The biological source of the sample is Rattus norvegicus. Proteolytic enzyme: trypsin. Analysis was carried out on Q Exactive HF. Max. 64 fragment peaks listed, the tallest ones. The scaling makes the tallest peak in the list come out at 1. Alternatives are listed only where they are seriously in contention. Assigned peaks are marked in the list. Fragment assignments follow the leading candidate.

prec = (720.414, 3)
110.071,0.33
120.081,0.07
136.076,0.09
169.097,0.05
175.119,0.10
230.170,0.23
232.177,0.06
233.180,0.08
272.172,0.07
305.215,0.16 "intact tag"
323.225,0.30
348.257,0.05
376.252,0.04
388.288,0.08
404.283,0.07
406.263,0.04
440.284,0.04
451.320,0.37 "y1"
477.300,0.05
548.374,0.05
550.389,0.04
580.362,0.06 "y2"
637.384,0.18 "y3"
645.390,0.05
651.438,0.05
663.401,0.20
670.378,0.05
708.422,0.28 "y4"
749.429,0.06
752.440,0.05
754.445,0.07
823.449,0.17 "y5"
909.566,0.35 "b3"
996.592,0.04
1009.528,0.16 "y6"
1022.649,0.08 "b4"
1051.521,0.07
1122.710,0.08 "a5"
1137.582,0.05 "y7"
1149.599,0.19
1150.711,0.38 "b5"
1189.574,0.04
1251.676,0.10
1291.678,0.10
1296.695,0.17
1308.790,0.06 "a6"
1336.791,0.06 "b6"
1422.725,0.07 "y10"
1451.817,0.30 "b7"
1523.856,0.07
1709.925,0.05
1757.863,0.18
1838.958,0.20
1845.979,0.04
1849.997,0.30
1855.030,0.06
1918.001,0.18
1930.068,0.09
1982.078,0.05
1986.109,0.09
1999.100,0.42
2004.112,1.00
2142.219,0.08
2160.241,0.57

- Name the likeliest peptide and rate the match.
  [TMTpro]-K[TMTpro]GDLQWN[Deamidated]AGEK[TMTpro] (confident, 99%)

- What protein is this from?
  Clathrin coat assembly protein AP180 (Snap91, Q05140), residues 789 to 799.

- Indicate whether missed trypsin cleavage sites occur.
  The chain stayed uncut after K1, which makes 1.

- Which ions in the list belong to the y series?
  y1, y2, y3, y4, y5, y6, y7 and y10.

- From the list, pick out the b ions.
  b3, b4, b5, b6 and b7.